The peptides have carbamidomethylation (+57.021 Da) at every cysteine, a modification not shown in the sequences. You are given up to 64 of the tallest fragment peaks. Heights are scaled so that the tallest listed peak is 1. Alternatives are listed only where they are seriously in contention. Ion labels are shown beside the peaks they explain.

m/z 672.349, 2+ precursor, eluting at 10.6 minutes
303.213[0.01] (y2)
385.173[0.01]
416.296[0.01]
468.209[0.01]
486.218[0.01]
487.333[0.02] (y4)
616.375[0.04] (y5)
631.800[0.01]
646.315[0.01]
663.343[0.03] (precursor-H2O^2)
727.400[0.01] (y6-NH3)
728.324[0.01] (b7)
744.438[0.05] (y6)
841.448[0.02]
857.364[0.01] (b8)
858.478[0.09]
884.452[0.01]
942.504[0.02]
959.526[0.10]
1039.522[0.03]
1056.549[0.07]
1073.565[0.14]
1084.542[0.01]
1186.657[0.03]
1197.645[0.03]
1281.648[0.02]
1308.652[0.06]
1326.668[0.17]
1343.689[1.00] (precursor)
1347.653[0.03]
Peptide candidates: {"ANDDIAQEIAKR": "90%"}
Modified residues: none; Chemical formula: C55H94N18O21; Explained intensity: 57%; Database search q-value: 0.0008; Protein match: Protein O-glucosyltransferase 1 (Poglut1, Q8BYB9)

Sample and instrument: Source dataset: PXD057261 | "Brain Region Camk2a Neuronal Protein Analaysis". Sampled organism(s): Mus musculus. The sample: extract: BONCAT-labelled protein enrichment (DBCO beads). enzyme=trypsin. MS/MS acquired on timsTOF Pro.